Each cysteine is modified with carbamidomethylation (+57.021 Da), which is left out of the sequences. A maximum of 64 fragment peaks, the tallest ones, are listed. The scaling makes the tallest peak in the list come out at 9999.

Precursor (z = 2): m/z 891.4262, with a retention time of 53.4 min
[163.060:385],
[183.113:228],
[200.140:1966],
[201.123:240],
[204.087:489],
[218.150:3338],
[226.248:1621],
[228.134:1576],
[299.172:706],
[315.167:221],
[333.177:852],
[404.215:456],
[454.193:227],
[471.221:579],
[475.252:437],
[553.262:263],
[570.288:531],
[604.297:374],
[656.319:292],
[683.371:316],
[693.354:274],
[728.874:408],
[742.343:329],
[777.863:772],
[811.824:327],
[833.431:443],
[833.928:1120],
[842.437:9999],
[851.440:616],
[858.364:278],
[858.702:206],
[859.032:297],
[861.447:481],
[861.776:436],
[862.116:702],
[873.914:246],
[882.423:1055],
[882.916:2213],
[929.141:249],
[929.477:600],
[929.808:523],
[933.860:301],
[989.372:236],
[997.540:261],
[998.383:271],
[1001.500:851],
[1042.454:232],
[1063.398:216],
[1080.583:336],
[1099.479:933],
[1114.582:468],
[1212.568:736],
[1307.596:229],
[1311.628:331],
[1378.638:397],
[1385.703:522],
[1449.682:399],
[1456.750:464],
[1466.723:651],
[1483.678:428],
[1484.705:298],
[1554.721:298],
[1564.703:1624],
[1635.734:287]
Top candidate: NLAGDVIGT(+79.97)RTEAADAK (60%); NLAGDVIGTRT(+79.97)EAADAK (40%)
Same sequence; the site is what is uncertain.
Peak identities, assuming the first: 218.150 is y2 +AK, 333.177 is y3 +D, 404.215 is y4 +A, 475.252 is y5 +A, 604.297 is y6 +E, 861.447 is y8 +RT, 1042.454 is y9 +T(+79.97), 1099.479 is y10 +G, 1212.568 is y11 +I, 1311.628 is y12 +V, 656.319 is y12++, 1483.678 is y14 +GD, 742.343 is y14++, 1554.721 is y15 +A, 777.863 is y15++, 228.134 is b2 +NL, 299.172 is b3 +A, 471.221 is b5 +GD, 570.288 is b6 +V, 683.371 is b7 +I, 1307.596 is b12, 1378.638 is b13 +A, 1449.682 is b14 +A, 1564.703 is b15 +D, 1635.734 is b16 +A, 201.123 is y2-NH3, 315.167 is y3-H2O, 1001.500 is y10-H3PO4, 1114.582 is y11-H3PO4, 1385.703 is y14-H3PO4, 693.354 is y14-H3PO4++, 1456.750 is y15-H3PO4, 728.874 is y15-H3PO4++, 454.193 is b5-NH3, 553.262 is b6-NH3, 1080.583 is b11-H3PO4, 1466.723 is b15-H3PO4, 200.140 is a2, 842.437 is prec-H3PO4++, 882.423 is prec-H2O++, 882.916 is prec-NH3++

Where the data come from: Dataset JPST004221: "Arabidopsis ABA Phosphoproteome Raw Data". Biological source: Arabidopsis thaliana. Conditions of this sample: strain: Col-0; genotype: wild type; material: shoot; treatment: abscisic acid (ABA); dose: 50 µM; time: 90 min; extract: phosphopeptide enrichment (HAMMOC). The peptides result from digestion with trypsin. The instrument in this experiment was Q Exactive; ions were fragmented by HCD.